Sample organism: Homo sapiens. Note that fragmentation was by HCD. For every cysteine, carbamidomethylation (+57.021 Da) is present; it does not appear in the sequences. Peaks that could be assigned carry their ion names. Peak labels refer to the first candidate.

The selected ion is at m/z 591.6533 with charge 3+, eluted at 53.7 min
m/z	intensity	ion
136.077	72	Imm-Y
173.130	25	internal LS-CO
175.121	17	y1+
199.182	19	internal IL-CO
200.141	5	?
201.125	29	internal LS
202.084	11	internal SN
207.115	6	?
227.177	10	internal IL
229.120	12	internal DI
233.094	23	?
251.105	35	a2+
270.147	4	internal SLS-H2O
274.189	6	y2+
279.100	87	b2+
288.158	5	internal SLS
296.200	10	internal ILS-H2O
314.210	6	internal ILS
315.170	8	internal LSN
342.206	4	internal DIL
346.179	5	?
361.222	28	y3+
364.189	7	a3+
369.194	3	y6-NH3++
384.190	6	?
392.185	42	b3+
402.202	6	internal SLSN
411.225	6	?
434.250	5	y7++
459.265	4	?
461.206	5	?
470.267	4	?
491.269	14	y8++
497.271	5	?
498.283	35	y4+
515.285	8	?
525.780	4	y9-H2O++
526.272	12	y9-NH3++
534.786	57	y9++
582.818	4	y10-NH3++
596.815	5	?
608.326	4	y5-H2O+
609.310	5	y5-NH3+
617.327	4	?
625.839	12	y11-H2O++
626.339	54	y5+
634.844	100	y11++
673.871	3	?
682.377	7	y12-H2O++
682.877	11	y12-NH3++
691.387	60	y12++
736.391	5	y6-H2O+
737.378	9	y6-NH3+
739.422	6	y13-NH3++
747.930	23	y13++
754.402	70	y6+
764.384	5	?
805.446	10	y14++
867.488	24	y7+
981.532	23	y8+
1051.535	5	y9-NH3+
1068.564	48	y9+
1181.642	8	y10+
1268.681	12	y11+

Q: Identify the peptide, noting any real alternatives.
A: YDILSLSNIQQHSVR (secure)

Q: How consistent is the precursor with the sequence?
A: A theoretical m/z of 591.6478 puts the error at +9.2 ppm.

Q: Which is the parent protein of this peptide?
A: Disintegrin and metalloproteinase domain-containing protein 17 (ADAM17, P78536), residues 42 to 56.

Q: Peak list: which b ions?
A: b2 and b3.